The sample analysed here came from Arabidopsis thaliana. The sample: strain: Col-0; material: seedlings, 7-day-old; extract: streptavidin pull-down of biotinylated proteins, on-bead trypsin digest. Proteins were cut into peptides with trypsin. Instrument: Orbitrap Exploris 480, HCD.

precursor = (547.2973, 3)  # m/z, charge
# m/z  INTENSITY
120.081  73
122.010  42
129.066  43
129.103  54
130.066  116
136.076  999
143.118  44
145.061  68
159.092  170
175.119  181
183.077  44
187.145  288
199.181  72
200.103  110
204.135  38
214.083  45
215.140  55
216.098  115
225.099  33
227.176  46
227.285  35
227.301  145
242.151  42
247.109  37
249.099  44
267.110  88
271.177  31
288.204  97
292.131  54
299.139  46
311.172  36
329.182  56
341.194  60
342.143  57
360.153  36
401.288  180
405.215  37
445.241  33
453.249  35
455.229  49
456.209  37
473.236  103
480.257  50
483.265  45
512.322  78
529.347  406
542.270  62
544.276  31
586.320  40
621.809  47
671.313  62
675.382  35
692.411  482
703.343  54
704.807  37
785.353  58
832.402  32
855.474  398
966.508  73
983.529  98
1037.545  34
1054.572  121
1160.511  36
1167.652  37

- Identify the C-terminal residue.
  Residue: arginine (R).

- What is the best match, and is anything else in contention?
  GSSQIIAQYYQLIR (99%)

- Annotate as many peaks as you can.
  immonium Y at 136.08 | b_2 at 145.06 | y_1 at 175.12 | internal II-CO at 199.18 | internal AQ at 200.10 | b_3-H2O at 214.08 | internal SQ at 216.10 | internal II at 227.18 | internal QI at 242.15 | y_2-NH3 at 271.18 | y_2 at 288.20 | internal QY at 292.13 | internal SQI-H2O at 311.17 | internal SQI at 329.18 | b_4-H2O at 342.14 | b_4 at 360.15 | y_3 at 401.29 | internal YQL at 405.22 | a_5 at 445.24 | b_5-H2O at 455.23 | b_5-NH3 at 456.21 | b_5 at 473.24 | y_4-NH3 at 512.32 | y_4 at 529.35 | b_6 at 586.32 | y_5-NH3 at 675.38 | y_5 at 692.41 | y_6 at 855.47 | y_7-NH3 at 966.51 | y_7 at 983.53 | y_8-NH3 at 1037.55 | y_8 at 1054.57 | y_9 at 1167.65

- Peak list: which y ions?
  y1, y2, y3, y4, y5, y6, y7, y8 and y9.